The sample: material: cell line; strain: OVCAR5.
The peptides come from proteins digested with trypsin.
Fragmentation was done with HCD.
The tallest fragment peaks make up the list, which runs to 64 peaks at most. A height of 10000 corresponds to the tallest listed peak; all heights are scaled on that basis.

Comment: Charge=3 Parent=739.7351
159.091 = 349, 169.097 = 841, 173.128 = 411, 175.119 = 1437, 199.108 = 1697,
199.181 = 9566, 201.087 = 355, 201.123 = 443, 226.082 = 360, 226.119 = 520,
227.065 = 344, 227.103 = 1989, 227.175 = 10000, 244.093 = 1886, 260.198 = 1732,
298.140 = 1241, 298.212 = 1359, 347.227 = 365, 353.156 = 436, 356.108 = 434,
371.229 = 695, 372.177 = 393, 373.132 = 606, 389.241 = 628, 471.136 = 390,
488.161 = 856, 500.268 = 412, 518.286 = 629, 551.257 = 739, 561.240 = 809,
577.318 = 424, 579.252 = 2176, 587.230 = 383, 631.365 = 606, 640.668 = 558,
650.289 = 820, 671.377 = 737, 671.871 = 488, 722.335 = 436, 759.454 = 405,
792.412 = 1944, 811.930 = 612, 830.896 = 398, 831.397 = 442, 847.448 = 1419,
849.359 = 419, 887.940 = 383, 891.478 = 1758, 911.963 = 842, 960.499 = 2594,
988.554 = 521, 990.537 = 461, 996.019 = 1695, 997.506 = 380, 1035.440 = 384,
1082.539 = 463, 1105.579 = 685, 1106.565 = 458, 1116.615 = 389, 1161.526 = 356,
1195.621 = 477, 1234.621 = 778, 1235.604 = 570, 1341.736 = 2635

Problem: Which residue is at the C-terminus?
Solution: K, that is, lysine.

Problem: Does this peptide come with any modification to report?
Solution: Modifications to report: none.

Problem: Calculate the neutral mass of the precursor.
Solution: The expression (m/z − 1.00728) × 3 evaluates to 2216.183 Da.

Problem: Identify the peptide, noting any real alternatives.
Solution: {"LLAPEAGSHPQQTQKLEEIK": "99%"}

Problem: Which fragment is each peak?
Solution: 260.198 is y2 | 389.241 is y3 | 518.286 is y4 | 631.365 is y5 | 759.454 is y6 | 988.554 is y8 | 1116.615 is y9 | 1341.736 is y11 | 671.377 is y11++ | 811.930 is y14++ | 847.448 is y15++ | 911.963 is y16++ | 960.499 is y17++ | 640.668 is y17+++ | 996.019 is y18++ | 227.175 is b2 | 298.212 is b3 | 371.229 is y3-H2O | 500.268 is y4-H2O | 199.181 is a2 | 169.097 is int. AP | 199.108 is int. PE-CO | 201.087 is int. EA | 226.119 is int. PQ | 227.103 is int. PE | 298.140 is int. APE | 353.156 is int. AGSH | 372.177 is int. LEE | 579.252 is int. PEAGSH